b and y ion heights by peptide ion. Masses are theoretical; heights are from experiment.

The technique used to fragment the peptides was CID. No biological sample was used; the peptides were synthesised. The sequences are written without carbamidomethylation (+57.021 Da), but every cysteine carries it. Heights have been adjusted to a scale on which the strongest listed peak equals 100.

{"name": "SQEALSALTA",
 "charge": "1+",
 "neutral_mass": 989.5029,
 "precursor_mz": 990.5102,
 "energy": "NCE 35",
 "ms2": [[903.478, 2, "y(9)"], [901.463, 100, "b(9)"], [800.415, 87, "b(8)"], [775.420, 2, "y(8)"], [687.331, 26, "b(7)"], [646.377, 3, "y(7)"], [616.294, 6, "b(6)"], [575.340, 2, "y(6)"], [529.262, 6, "b(5)"], [416.178, 1, "b(4)"]]}

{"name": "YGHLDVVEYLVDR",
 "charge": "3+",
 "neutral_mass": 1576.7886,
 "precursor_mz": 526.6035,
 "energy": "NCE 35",
 "ms2": [[1189.589, 1, "b(10)"], [1076.505, 9, "b(9)"], [913.441, 18, "b(8)"], [794.404, 23, "y(6)"], [784.399, 19, "b(7)"], [702.346, 4, "b(12)++"], [685.330, 11, "b(6)"], [665.362, 41, "y(5)"], [644.832, 14, "b(11)++"], [595.298, 86, "b(10)++"], [586.262, 6, "b(5)"], [538.756, 18, "b(9)++"], [502.298, 41, "y(4)"], [457.224, 46, "b(8)++"], [447.240, 4, "y(7)++"], [397.706, 10, "y(6)++"], [392.703, 13, "b(7)++"], [389.214, 100, "y(3)"], [343.169, 1, "b(6)++"], [333.184, 22, "y(5)++"], [290.146, 22, "y(2)"], [251.653, 4, "y(4)++"], [175.119, 3, "y(1)"]]}

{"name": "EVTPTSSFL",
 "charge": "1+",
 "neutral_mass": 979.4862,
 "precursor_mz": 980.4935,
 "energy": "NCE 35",
 "ms2": [[849.399, 36, "b(8)"], [752.383, 38, "y(7)"], [702.330, 11, "b(7)"], [651.335, 100, "y(6)"], [615.298, 7, "b(6)"], [528.266, 4, "b(5)"], [453.234, 2, "y(4)"]]}

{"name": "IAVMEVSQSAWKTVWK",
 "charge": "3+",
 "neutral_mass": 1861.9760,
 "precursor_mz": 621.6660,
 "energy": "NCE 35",
 "ms2": [[875.453, 23, "y(15)++"], [858.439, 1, "b(8)"], [839.935, 100, "y(14)++"], [790.401, 51, "y(13)++"], [724.880, 24, "y(12)++"], [716.369, 1, "b(13)++"], [660.359, 10, "y(11)++"], [610.825, 6, "y(10)++"], [567.309, 3, "y(9)++"], [544.280, 2, "b(5)"], [503.279, 1, "y(8)++"], [284.197, 3, "b(3)"], [185.128, 3, "b(2)"]]}